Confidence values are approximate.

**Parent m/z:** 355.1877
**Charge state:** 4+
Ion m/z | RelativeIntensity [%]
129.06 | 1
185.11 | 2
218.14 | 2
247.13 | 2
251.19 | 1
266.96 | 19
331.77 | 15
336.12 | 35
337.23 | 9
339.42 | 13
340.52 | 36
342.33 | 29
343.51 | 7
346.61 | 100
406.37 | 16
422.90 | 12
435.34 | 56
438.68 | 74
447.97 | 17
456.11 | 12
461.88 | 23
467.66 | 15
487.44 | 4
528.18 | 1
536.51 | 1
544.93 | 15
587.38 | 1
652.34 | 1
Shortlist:
1) NSKDEEKLQQAK - 0.99
Modified residues: none; Cleavages seen: 5 of 11; Organism: Staphylococcus aureus; Order not fixed by the main ion series: E6-K12
Matched peaks:
y10+++ 406.37
y7++ 422.90
y11+++ 435.34
y4-H2O 456.11
y8++ 487.44
y9++ 544.93

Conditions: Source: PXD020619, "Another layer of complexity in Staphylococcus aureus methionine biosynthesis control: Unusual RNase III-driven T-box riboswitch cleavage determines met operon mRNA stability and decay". The biological material was derived from Staphylococcus aureus subsp. aureus str. Newman. Experimental condition: strain: Newman; material: cells; medium: chemically defined medium without methionine; treatment: methionine addition after methionine deprivation; dose: 10 mM methionine. Protein digestion was performed with trypsin. The fragment scans are low resolution (about ±0.5 m/z).